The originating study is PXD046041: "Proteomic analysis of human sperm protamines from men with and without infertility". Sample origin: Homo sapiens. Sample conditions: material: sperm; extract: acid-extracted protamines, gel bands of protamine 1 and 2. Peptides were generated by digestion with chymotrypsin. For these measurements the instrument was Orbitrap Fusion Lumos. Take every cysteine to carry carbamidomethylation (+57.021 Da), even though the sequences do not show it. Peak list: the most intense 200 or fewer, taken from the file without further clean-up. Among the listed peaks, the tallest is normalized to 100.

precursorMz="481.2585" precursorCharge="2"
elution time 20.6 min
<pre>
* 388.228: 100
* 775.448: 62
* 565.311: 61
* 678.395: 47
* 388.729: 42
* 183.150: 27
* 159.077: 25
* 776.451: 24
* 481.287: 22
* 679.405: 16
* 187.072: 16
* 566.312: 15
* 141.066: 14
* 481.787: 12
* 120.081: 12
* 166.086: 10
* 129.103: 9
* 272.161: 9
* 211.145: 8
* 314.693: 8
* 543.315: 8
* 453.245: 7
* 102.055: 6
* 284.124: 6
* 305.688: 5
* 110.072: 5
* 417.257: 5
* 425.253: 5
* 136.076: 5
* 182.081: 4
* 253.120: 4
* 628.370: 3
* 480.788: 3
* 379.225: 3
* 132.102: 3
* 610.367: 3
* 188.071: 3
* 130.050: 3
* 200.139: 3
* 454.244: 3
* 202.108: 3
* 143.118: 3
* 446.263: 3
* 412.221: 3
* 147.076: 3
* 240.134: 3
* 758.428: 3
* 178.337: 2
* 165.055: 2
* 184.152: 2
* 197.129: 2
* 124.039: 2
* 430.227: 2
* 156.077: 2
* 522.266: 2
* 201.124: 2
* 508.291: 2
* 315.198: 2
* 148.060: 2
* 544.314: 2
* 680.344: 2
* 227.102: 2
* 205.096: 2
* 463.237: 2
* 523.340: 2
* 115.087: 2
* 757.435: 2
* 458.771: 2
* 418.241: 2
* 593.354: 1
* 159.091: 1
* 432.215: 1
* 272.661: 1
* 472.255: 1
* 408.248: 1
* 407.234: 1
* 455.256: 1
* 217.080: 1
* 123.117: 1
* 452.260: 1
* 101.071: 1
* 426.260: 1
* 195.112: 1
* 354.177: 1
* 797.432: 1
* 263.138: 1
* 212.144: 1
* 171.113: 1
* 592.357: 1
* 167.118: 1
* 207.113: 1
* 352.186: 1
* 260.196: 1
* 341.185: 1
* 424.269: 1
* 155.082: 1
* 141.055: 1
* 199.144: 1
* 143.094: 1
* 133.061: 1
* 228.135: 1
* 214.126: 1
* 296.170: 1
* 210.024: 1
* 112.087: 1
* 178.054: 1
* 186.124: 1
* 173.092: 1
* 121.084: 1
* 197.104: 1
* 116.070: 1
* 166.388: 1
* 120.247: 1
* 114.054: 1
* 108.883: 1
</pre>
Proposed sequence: GEPLGRVSF 0.99
PTMs: none; Chemical formula: C43H68N12O13; Calculated mass: 960.5029 Da; Mass error: -0.5 ppm; Intensity explained: 69%; Cleavages seen: 7 of 8; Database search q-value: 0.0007; Protein's organism: Homo sapiens; Termini: one end was not made by the enzyme
Annotation:
ion	m/z
y7(2+)	388.228
y7	775.448
y5	565.311
y6	678.395
y7(2+) 13C	388.729
internal PL-CO	183.150
a2	159.077
y7 13C	776.451
y6 13C	679.405
b2	187.072
y5 13C	566.312
imm F	120.081
y1	166.086
internal PL	211.145
imm E	102.055
b3	284.124
y2	253.120
y7-H2O(2+)	379.225
internal PLGRVS	610.367
internal LG-CO	143.118
y7-NH3	758.428
internal PL-CO 13C	184.152
y4	508.291
internal EP	227.102
internal PLGRV	523.340
y7-H2O	757.435
p-H2O(2+)	472.255
internal LG	171.113
y3	352.186
internal PLGR	424.269
imm R-NH3	112.087
imm F 13C	121.084